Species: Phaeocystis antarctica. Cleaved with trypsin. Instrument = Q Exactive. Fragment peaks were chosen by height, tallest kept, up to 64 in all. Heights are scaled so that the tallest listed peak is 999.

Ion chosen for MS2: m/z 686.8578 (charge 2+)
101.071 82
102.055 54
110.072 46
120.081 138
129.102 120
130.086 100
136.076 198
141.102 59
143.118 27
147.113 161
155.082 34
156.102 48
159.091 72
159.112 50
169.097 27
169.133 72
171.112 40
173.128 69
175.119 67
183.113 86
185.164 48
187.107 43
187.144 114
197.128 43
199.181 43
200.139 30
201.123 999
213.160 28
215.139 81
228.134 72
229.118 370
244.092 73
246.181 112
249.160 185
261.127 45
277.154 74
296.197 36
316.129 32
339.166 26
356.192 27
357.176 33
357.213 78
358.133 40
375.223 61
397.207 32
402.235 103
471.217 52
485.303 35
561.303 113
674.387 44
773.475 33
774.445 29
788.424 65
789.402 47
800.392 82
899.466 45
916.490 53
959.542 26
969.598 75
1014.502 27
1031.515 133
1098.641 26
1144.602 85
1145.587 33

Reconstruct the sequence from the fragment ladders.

At charge 2+, a precursor m/z of 686.8578 gives a neutral mass of 1371.701 Da.

From the C-terminus, the y series, with water plus one proton (19.018) as its origin:
y1 147.113: +128.095 = K
y2 246.181: +99.068 = V
y3 375.223: +129.042 = E
y4 561.303: +186.080 = W
y5 674.387: +113.084 = L/I
y6 788.424: +114.037 = N
y7 916.490: +128.066 = Q
y8 1031.515: +115.025 = D
y9 1144.602: +113.087 = L/I
From the end of the y ladder to the whole peptide (MH+): 228.11 = possibly D + L/I, or E + V, or M + P (order not shown)

Reading, N- to C-terminus: [gap 228.11]LDQNLWEVK (unresolved stretches are given as masses). L stands for leucine or isoleucine, which have the same mass.

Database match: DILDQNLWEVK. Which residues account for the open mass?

DI weighs 228.111, for the gap of 228.11.
The peptide's calculated mass is 1371.703 Da.

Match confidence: 99%
Labelled peaks: y1 147.113, y2 246.181, y3 375.223, y4 561.303, y5 674.387, y6 788.424, y7 916.490, y8 1031.515, y9 1144.602, b2 229.118, y1-H2O 129.102, y1-NH3 130.086, y3-H2O 357.213, y7-NH3 899.466, a2 201.123, int. NL-CO 200.139, int. NL 228.134, int. DQ 244.092, int. WE 316.129, int. QNL 356.192, int. LDQ 357.176, int. DQN 358.133, int. LDQN 471.217, Q immonium 101.071, E immonium 102.055, W immonium 159.091